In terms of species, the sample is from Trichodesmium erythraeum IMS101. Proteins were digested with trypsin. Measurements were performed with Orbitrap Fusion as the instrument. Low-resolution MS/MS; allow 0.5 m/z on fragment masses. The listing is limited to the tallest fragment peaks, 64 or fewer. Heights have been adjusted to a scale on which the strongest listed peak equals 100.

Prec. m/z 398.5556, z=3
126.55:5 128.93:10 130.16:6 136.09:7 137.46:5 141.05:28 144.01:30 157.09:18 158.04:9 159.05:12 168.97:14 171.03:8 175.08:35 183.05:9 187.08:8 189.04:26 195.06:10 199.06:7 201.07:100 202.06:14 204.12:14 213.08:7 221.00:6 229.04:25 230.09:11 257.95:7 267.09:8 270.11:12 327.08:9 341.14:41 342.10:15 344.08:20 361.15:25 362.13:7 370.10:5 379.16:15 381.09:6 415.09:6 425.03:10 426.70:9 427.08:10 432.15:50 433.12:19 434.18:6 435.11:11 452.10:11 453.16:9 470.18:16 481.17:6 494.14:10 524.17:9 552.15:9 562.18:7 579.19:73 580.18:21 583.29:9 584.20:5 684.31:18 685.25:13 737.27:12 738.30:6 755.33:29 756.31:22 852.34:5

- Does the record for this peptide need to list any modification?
  No, nothing to report.

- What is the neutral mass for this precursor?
  Computed: 1192.645 Da. Method: (m/z − 1.00728) × 3.

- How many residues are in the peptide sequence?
  The peptide is 11 residues long.

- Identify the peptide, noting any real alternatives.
  1. DLIPATLEHGK: 0.99

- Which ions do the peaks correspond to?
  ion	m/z
y2	204.12
y3	341.14
y4	470.18
y5	583.29
y6	684.31
y7	755.33
y8	852.34
y8++	426.70
b2	229.04
b10++	524.17
y2-NH3	187.08
a2	201.07

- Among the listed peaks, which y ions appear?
  y2, y3, y4, y5, y6, y7 and y8.

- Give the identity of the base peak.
  You are looking at a2 at m/z 201.07, which corresponds to the first 2 residues (DL), charge 1+, minus CO.

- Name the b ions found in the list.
  b2 and b10.

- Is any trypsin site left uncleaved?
  No missed sites.